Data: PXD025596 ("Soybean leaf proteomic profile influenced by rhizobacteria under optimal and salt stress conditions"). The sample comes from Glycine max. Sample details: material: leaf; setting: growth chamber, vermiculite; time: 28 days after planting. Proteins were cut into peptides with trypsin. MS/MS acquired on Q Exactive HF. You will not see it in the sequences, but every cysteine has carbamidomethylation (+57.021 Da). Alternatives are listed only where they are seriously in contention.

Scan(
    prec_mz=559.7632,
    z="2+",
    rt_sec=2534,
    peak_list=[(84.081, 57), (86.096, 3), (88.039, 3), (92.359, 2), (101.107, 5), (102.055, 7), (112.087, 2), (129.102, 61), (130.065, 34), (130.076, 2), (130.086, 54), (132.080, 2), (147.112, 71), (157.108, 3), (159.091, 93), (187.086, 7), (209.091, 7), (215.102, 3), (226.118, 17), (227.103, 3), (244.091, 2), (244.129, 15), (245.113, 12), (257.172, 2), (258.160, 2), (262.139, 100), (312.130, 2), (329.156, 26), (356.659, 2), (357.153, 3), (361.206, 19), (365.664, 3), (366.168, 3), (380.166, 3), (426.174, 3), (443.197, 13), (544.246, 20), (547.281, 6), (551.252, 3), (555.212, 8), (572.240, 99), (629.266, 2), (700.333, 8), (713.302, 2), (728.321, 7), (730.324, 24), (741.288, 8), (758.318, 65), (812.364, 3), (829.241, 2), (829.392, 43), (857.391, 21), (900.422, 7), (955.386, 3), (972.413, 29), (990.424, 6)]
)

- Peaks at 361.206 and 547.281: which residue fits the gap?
  Here the gap is 186.075, a match for tryptophan (W) with its residue mass of 186.079.

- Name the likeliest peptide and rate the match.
  RGDNEWVDK - very high, 99%

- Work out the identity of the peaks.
  immonium K-NH3 = 84.081, immonium D = 88.039, immonium K = 101.107, immonium E = 102.055, immonium R-NH3 = 112.087, y1-H2O = 129.102, y1-NH3 = 130.086, y1 = 147.112, immonium W = 159.091, internal VD = 215.102, internal NE = 244.091, y2-H2O = 244.129, y2-NH3 = 245.113, y2 = 262.139, b3-NH3 = 312.130, b3 = 329.156, y3 = 361.206, b4-NH3 = 426.174, b4 = 443.197, a5 = 544.246, y4 = 547.281, prec-NH3^2 = 551.252, b5-NH3 = 555.212, b5 = 572.240, a6 = 730.324, b6-NH3 = 741.288, b6 = 758.318, a7 = 829.392, b7 = 857.391, b8-NH3 = 955.386, b8 = 972.413